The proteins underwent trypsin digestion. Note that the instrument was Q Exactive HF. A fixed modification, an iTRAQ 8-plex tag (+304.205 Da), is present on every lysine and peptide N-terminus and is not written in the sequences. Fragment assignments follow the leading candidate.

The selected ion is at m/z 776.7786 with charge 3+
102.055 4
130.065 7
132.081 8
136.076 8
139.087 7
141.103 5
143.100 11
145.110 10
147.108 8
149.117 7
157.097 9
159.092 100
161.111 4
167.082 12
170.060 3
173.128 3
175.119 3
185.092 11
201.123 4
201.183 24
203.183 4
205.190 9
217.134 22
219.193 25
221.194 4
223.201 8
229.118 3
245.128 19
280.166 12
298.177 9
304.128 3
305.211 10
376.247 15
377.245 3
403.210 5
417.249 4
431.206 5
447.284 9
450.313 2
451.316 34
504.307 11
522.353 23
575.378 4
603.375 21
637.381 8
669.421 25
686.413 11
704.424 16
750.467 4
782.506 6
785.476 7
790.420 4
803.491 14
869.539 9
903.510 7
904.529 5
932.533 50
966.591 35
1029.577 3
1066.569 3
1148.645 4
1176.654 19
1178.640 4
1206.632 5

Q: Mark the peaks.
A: y1 +K 451.32 | y2 +A 522.35 | y3 +F 669.42 | y4 +L 782.51 | y5 +S 869.54 | y6 +P 966.59 | b1 +A 376.25 | b2 +A 447.28 | b3 +G 504.31 | b4 +V 603.38 | b5 +T 704.42 | b6 +V 803.49 | b7 +E 932.53 | b8 +P 1029.58 | b9 +F 1176.65 | b5-H2O 686.41 | b6-H2O 785.48 | a4 575.38 | GV internal 157.10 | PS-H2O internal 167.08 | VT-CO internal 173.13 | PS internal 185.09 | VT internal 201.12 | PF-CO internal 217.13 | VE internal 229.12 | PF internal 245.13 | PSL-H2O internal 280.17 | PSL internal 298.18 | PFW internal 431.21 | Imm-E 102.06 | Imm-W 159.09 | cleaved tag 305.21

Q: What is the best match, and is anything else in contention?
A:
- AAGVTVEPFWPSLFAK (very high, 99%)